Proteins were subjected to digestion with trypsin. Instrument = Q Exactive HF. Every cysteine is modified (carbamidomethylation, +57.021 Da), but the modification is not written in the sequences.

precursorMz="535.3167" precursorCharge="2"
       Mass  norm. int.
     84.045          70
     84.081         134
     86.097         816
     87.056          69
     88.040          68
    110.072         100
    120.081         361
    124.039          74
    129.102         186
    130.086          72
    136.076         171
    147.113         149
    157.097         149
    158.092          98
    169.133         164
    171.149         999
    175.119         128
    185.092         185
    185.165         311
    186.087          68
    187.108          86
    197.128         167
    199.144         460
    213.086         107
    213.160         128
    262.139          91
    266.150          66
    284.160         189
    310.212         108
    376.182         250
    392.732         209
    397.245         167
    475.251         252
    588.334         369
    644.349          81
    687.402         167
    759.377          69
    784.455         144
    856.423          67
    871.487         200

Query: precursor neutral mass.
1068.619 Da, i.e. (m/z − 1.00728) × 2.

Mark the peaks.
y1 147.113
y2 262.139
y3 376.182
y4 475.251
y5 588.334
y6 687.402
y7 784.455
y7 2+ 392.732
y8 871.487
b2 199.144
y1-H2O 129.102
y1-NH3 130.086
a2 171.149
int SP-CO 157.097
int PV-CO 169.133
int SP 185.092
int VL-CO 185.165
int VS 187.108
int PV 197.128
int VL 213.160
int VSP-H2O 266.150
int VSP 284.160
int PVL 310.212
int SPVL 397.245
imm(K-NH3) 84.081
imm(L/I) 86.097
imm(N) 87.056
imm(D) 88.040

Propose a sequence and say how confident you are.
VVSPVLVNDK
Est. probability: 99%

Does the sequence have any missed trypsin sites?
No.

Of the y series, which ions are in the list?
y1, y2, y3, y4, y5, y6, y7 and y8.

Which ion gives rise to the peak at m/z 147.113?
The ion at m/z 147.113 is y1, corresponding to the last residue (K), charge 1+.